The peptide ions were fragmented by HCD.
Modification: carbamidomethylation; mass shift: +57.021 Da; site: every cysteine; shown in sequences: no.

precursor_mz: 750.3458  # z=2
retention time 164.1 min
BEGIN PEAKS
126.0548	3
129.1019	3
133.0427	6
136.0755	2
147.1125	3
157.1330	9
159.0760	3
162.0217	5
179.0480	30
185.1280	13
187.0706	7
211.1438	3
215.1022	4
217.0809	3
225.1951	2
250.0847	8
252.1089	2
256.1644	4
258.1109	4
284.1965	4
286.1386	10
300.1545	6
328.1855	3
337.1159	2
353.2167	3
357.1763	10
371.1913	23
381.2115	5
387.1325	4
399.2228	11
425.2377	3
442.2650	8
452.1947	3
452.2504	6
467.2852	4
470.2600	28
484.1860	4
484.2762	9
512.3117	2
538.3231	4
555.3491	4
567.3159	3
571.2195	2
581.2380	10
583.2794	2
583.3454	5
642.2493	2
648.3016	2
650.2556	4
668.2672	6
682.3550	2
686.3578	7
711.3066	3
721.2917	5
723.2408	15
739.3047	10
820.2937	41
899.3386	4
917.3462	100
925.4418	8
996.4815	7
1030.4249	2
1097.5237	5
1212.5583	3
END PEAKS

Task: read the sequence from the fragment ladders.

With m/z 750.3458 and charge 2+, the precursor has a neutral mass of 1498.677 Da.

Take water plus a proton (19.018) as the start and read the y series from the C-terminus:
y1 179.0480: +160.0302 = C(+57.02)
y2 250.0847: +71.0367 = A
y3 337.1159: +87.0312 = S
y ion 723.2408: +386.1249 = a gap, not read here
y ion 820.2937: +97.0529 = P
y ion 917.3462: +97.0525 = P
y ion 1030.4249: +113.0787 = L/I
Gap from the last y ion to MH+: 469.26 = a gap, not read here

Series: b; read from: N-terminus; start: a proton (1.007):
b2 185.1280: +184.1207 = a gap (could be A + L/I, in either order)
b3 284.1965: +99.0685 = V
b4 399.2228: +115.0263 = D
b5 470.2600: +71.0372 = A
b6 583.3454: +113.0854 = L/I

Partial sequence: (184.1207 Da)VDALPP(386.1249 Da)SAC. Any L could be I.

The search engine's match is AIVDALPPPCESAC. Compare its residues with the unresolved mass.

AI accounts for the 184.1207 gap (calc. 184.121).
PC[Carbamidomethyl]E accounts for the 386.1249 gap (calc. 386.126).
Whole peptide: calculated 1498.680 Da, measured 1498.677.

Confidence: 99%
Fragment assignments:
ion	m/z
imm. C(cam)	133.0427
a2	157.1330
internal SA	159.0760
y1	179.0480
b2	185.1280
internal DA	187.0706
internal LP	211.1438
internal VD	215.1022
internal ES	217.0809
y2	250.0847
b3	284.1965
internal VDA	286.1386
internal DAL	300.1545
internal IVD	328.1855
y3	337.1159
b4-18	381.2115
internal PCE	387.1325
b4	399.2228
a5	442.2650
internal PPPC	452.1947
b5-18	452.2504
b5	470.2600
internal PPCE	484.1860
a6	555.3491
internal PPCES	571.2195
internal PPPCE	581.2380
b6	583.3454
internal PPCESA	642.2493
internal PPPCES	668.2672
y6	723.2408
y7	820.2937
y8-18	899.3386
y8	917.3462
y9	1030.4249